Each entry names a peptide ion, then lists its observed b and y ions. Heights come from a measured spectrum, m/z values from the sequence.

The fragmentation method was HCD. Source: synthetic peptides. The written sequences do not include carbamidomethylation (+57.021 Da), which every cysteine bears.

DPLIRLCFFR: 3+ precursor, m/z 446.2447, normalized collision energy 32
peak 175.12 70 "y1";
peak 213.09 60 "b2";
peak 322.19 30 "y2";
peak 326.17 20 "b3";
peak 449.74 140 "y6²⁺";
peak 469.26 50 "y3";
peak 506.28 810 "y7²⁺";
peak 562.82 1000 "y8²⁺";
peak 611.35 100 "y9²⁺";
peak 629.29 50 "y4";
peak 742.37 60 "y5"

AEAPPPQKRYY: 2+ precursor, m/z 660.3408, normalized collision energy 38
peak 182.08 30 "y1";
peak 201.09 580 "b2";
peak 272.12 120 "b3";
peak 369.18 30 "b4";
peak 379.20 10 "y5²⁺";
peak 410.22 30 "b8²⁺";
peak 427.73 350 "y6²⁺";
peak 476.26 940 "y7²⁺";
peak 501.25 50 "y3";
peak 524.78 490 "y8²⁺";
peak 560.30 40 "y9²⁺";
peak 629.34 70 "y4";
peak 757.40 90 "y5";
peak 854.45 730 "y6";
peak 951.50 1000 "y7";
peak 1048.56 520 "y8";
peak 1119.59 110 "y9"

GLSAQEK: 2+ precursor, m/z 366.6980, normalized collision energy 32
peak 147.11 520 "y1";
peak 171.11 480 "b2";
peak 258.14 350 "b3";
peak 276.16 270 "y2";
peak 338.19 40 "y6²⁺";
peak 404.21 160 "y3";
peak 457.24 30 "b5";
peak 475.25 240 "y4";
peak 562.28 1000 "y5"

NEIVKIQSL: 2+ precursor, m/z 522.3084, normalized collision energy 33
peak 132.10 230 "y1";
peak 219.13 370 "y2";
peak 244.09 1000 "b2";
peak 347.19 150 "y3";
peak 357.18 410 "b3";
peak 456.25 80 "b4";
peak 460.28 90 "y4";
peak 584.34 30 "b5";
peak 588.37 480 "y5";
peak 687.44 830 "y6";
peak 697.42 90 "b6";
peak 800.52 420 "y7";
peak 825.48 50 "b7";
peak 912.51 30 "b8";
peak 929.57 10 "y8"

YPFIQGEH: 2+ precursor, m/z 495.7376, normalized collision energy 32
peak 156.08 510 "y1";
peak 261.12 190 "b2";
peak 285.12 40 "y2";
peak 342.14 360 "y3";
peak 408.19 80 "b3";
peak 414.21 1000 "y7²⁺";
peak 470.20 230 "y4";
peak 583.28 620 "y5";
peak 730.35 700 "y6";
peak 827.40 240 "y7"